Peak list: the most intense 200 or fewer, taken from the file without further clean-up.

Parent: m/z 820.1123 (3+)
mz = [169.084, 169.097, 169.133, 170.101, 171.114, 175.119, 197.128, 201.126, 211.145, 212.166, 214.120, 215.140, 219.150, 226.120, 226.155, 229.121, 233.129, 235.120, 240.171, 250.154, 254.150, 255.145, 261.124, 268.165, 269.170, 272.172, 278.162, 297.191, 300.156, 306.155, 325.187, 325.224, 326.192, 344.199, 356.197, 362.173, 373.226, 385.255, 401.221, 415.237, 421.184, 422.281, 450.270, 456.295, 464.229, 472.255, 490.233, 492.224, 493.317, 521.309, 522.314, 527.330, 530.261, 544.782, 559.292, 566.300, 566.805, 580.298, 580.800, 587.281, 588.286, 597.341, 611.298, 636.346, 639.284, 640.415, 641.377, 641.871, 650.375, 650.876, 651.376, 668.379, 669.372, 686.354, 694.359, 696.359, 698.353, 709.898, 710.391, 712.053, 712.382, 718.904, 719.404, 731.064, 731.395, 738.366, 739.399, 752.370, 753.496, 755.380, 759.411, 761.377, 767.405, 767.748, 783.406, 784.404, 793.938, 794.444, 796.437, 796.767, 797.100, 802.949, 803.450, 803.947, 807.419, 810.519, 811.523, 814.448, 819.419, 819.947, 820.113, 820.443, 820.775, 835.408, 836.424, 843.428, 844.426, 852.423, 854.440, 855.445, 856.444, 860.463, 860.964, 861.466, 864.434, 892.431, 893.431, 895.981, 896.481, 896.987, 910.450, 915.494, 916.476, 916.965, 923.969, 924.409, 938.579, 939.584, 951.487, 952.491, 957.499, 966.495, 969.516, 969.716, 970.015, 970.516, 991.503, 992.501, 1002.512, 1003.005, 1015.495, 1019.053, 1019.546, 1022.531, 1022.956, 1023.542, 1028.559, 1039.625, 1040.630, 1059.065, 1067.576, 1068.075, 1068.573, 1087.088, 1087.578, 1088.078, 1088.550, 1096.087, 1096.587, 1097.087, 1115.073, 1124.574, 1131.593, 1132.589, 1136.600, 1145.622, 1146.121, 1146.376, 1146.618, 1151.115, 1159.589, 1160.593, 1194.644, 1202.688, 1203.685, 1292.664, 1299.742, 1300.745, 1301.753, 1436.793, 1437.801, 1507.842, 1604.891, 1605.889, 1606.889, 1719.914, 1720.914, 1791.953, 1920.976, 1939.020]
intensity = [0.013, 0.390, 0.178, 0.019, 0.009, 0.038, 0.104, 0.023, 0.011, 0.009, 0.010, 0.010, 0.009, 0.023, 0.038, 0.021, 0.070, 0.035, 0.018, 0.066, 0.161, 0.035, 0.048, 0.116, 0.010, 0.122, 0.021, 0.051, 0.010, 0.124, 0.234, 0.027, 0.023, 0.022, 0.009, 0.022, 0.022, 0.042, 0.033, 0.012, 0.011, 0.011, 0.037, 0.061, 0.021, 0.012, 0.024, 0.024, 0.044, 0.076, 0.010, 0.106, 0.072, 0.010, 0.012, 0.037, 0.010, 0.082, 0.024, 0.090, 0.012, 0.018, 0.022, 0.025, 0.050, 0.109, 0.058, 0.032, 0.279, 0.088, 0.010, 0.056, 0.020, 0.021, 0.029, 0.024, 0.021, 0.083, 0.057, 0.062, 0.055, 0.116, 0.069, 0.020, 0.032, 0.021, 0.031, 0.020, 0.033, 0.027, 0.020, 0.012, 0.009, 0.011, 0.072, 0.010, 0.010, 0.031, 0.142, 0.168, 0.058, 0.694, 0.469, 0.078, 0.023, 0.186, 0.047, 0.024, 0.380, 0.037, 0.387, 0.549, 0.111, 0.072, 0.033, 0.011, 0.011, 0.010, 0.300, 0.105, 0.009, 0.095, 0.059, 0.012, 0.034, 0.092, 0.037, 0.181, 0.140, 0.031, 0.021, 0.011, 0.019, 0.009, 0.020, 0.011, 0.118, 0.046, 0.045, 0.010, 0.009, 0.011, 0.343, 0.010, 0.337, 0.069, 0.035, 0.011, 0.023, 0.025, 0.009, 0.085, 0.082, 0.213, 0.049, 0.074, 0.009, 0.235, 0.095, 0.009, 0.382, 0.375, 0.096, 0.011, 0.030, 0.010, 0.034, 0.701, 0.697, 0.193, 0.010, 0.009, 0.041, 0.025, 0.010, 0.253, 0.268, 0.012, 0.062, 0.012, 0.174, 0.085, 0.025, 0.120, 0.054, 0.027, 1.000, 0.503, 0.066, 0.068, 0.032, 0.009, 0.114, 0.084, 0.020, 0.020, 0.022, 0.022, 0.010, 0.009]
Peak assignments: 175.12 = y1 +R; 272.17 = y2 +P; 385.26 = y3 +I; 456.30 = y4 +A; 527.33 = y5 +A; 640.42 = y6 +L; 753.50 = y7 +L; 810.52 = y8 +G; 938.58 = y9 +Q; 1039.63 = y10 +T; 1202.69 = y11 +Y; 1299.74 = y12 +P; 650.38 = y12^2+; 1436.79 = y13 +H; 718.90 = y13^2+; 1507.84 = y14 +A; 1604.89 = y15 +P; 802.95 = y15^2+; 1719.91 = y16 +D; 860.46 = y16^2+; 895.98 = y17^2+ +A; 969.52 = y18^2+ +F; 1019.05 = y19^2+ +V; 1067.58 = y20^2+ +P; 1096.09 = y21^2+ +G; 731.06 = y21^3+; 1145.62 = y22^2+ +V; 796.44 = y23^3+ +P; 169.10 = b2 +AP; 268.17 = b3 +V; 325.19 = b4 +G; 521.31 = b6 +PV; 668.38 = b7 +F; 854.44 = b9 +AD; 951.49 = b10 +P; 1022.53 = b11 +A; 1159.59 = b12 +H; 580.30 = b12^2+; 966.50 = b19^2+; 255.15 = y2-NH3; 709.90 = y13-H2O^2+; 793.94 = y15-H2O^2+; 1059.07 = y20-NH3^2+; 1087.09 = y21-H2O^2+; 1087.58 = y21-NH3^2+; 250.15 = b3-H2O; 836.42 = b9-H2O; 957.50 = b19-H2O^2+; 240.17 = a3; 297.19 = a4; 493.32 = a6; 1131.59 = a12; 820.11 = prec^3+; 169.13 = int(PV-CO); 171.11 = int(GL); 197.13 = int(PV); 211.15 = int(IP); 233.13 = int(PY-CO); 235.12 = int(HP); 254.15 = int(PVG); 261.12 = int(PY); 306.16 = int(PAH); 344.20 = int(PVF); 362.17 = int(PYT); 401.22 = int(GPVF); 415.24 = int(PVFA); 421.18 = int(DPAH); 450.27 = int(PVGPV); 490.23 = int(PYTQ); 530.26 = int(PVFAD); 597.34 = int(PVGPVF); 170.10 = b2 iso1; 269.17 = b3 iso1; 326.19 = b4 iso1; 522.31 = b6 iso1; 580.80 = b12^2+ iso1; 650.88 = y12^2+ iso1; 651.38 = y12^2+ iso2; 719.40 = y13^2+ iso1; 731.40 = y21^3+ iso1; 796.77 = y23^3+ iso1; 797.10 = y23^3+ iso2; 803.45 = y15^2+ iso1; 803.95 = y15^2+ iso2; 811.52 = y8 iso1; 820.44 = prec^3+ iso1; 820.78 = prec^3+ iso2; 855.45 = b9 iso1; 856.44 = b9 iso2; 860.96 = y16^2+ iso1; 861.47 = y16^2+ iso2; 896.48 = y17^2+ iso1; 896.99 = y17^2+ iso2; 939.58 = y9 iso1; 952.49 = b10 iso1; 970.02 = y18^2+ iso1; 970.52 = y18^2+ iso2; 1023.54 = b11 iso1; 1040.63 = y10 iso1; 1068.08 = y20^2+ iso1; 1068.57 = y20^2+ iso2; 1088.08 = y21-NH3^2+ iso1; 1096.59 = y21^2+ iso1; 1097.09 = y21^2+ iso2; 1132.59 = a12 iso1; 1146.12 = y22^2+ iso1; 1146.62 = y22^2+ iso2; 1160.59 = b12 iso1; 1203.69 = y11 iso1; 1300.75 = y12 iso1; 1301.75 = y12 iso2; 1437.80 = y13 iso1; 1605.89 = y15 iso1; 1606.89 = y15 iso2; 1720.91 = y16 iso1
Likeliest peptide: APVGPVFADPAHPYTQGLLAAIPR, probability 99%
Mods: none
Molecular formula: C115H176N30O30
Monoisotopic mass: 2457.3169 Da
Error: -0.7 ppm
Bonds covered: 23 of 23
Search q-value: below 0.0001
From protein: Oligopeptide/dipeptide ABC transporter, ATPase subunit (Pden_1325, A1B1N6)
Residues: 235-258
Organism: Paracoccus denitrificans
Measured neutral mass: 2457.315 Da

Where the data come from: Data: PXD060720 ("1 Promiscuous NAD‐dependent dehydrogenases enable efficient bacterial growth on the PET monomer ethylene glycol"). Biological source: Paracoccus denitrificans SD1. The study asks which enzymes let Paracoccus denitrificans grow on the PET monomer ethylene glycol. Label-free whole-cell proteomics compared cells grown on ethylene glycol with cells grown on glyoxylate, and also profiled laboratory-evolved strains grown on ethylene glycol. Enzyme used for proteolysis: trypsin. Instrument: Orbitrap Exploris 480; fragmentation: HCD.